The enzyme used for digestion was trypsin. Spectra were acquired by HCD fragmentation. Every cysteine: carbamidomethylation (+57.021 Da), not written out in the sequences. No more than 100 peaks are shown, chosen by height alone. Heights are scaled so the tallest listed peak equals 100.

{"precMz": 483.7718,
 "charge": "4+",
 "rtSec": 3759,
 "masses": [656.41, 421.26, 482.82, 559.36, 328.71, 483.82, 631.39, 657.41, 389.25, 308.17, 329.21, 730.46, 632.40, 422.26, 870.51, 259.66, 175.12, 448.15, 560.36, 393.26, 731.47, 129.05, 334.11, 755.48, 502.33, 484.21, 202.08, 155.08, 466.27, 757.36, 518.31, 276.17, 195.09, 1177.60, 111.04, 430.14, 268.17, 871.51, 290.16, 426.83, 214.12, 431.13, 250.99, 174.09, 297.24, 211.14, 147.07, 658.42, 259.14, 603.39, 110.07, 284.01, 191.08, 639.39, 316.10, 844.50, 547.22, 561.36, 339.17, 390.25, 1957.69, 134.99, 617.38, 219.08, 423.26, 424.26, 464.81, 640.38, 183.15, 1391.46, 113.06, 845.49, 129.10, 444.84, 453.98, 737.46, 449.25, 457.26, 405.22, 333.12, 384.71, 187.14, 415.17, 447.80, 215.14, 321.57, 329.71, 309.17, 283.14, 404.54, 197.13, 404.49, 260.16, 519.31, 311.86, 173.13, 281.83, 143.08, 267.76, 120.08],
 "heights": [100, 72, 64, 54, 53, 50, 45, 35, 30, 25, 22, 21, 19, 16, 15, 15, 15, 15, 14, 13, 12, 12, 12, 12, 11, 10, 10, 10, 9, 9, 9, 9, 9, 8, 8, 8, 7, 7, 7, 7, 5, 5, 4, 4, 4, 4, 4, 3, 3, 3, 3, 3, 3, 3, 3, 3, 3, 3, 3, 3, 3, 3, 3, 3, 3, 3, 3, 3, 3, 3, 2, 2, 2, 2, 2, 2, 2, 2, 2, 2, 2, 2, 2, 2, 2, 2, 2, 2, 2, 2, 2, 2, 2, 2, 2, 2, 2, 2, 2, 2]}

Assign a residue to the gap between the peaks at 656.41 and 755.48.
The match is valine (V): gap 99.07, residue mass 99.07.

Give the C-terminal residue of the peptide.
Arginine, written R.

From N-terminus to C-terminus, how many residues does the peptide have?
Number of residues: 18.

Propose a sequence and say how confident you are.
HGLIPLVNSMDVPGILTR
Est. probability: 99%
Lower-ranked matches: none

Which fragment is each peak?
[(110.07, "imm(H)"), (155.08, "internal PG"), (174.09, "internal NS-CO"), (175.12, "y1"), (183.15, "internal IP-CO"), (187.14, "internal LT-CO"), (191.08, "internal SM-CO"), (195.09, "b2"), (202.08, "internal NS"), (211.14, "internal IP"), (214.12, "internal VN"), (215.14, "internal LT"), (219.08, "internal SM"), (259.14, "y2-NH3"), (259.66, "b5^2"), (260.16, "b5^2 iso1"), (268.17, "internal PGI"), (276.17, "y2"), (290.16, "b3-H2O"), (308.17, "b3"), (309.17, "b3 iso1"), (316.10, "internal SMD-H2O"), (328.71, "y6^2"), (329.21, "y6^2 iso1"), (329.71, "y6^2 iso2"), (333.12, "internal NSM"), (334.11, "internal SMD"), (389.25, "y3"), (390.25, "y3 iso1"), (393.26, "a4"), (421.26, "b4"), (422.26, "b4 iso1"), (423.26, "b4 iso2"), (424.26, "internal PLVN"), (448.15, "internal NSMD"), (457.26, "b9-H2O^2"), (466.27, "b9^2"), (502.33, "y4"), (518.31, "b5"), (519.31, "b5 iso1"), (559.36, "y5"), (560.36, "y5 iso1"), (561.36, "y5 iso2"), (603.39, "a6"), (631.39, "b6"), (632.40, "b6 iso1"), (656.41, "y6"), (657.41, "y6 iso1"), (658.42, "y6 iso2"), (730.46, "b7"), (731.47, "b7 iso1"), (737.46, "y7-H2O"), (755.48, "y7"), (844.50, "b8"), (870.51, "y8"), (871.51, "y8 iso1"), (1177.60, "b11")]

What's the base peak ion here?
Assignment for m/z 656.41: y6, i.e. the last 6 residues (PGILTR), charge 1+.

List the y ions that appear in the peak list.
y1, y2, y3, y4, y5, y6, y7 and y8.

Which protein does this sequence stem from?
Glutamyl-tRNA(Gln) amidotransferase subunit A, mitochondrial (QRSL1, Q9H0R6), residues 218 to 235.

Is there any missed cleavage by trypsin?
None present.